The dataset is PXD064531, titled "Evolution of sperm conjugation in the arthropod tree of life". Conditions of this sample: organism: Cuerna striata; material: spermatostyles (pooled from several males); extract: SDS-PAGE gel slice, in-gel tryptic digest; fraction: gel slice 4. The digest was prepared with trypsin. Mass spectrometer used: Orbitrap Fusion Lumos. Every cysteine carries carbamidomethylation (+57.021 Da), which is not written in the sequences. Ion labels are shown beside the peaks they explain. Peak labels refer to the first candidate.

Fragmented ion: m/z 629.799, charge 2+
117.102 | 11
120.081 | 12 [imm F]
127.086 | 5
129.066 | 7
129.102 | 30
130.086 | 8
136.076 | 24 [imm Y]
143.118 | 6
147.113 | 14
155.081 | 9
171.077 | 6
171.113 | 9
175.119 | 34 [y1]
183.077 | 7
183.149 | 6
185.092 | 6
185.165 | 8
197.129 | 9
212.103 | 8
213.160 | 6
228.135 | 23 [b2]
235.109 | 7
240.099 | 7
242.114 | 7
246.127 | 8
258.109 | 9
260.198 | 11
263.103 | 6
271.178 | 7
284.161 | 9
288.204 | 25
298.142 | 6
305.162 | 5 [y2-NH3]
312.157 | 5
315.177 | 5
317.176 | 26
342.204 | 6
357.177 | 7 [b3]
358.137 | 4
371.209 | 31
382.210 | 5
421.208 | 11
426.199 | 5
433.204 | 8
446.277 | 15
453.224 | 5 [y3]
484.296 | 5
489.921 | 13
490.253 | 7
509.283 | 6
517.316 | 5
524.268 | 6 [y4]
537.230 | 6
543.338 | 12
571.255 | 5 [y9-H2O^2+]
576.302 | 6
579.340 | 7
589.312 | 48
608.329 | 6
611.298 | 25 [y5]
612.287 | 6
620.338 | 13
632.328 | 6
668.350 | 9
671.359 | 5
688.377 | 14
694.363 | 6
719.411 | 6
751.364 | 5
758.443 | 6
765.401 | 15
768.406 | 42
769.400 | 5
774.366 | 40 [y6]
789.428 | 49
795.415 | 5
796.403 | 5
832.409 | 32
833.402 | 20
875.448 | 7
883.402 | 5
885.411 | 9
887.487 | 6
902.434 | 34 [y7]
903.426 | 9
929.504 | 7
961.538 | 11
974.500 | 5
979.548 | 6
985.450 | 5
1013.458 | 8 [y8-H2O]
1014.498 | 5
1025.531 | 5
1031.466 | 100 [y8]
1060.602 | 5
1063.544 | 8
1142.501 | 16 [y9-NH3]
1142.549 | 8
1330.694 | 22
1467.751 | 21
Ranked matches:
- VQEQYSAMFR	99%
Calculated monoisotopic mass: 1257.5812 Da; Intensity explained: 28%; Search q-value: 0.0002; Measured neutral mass: 1257.583 Da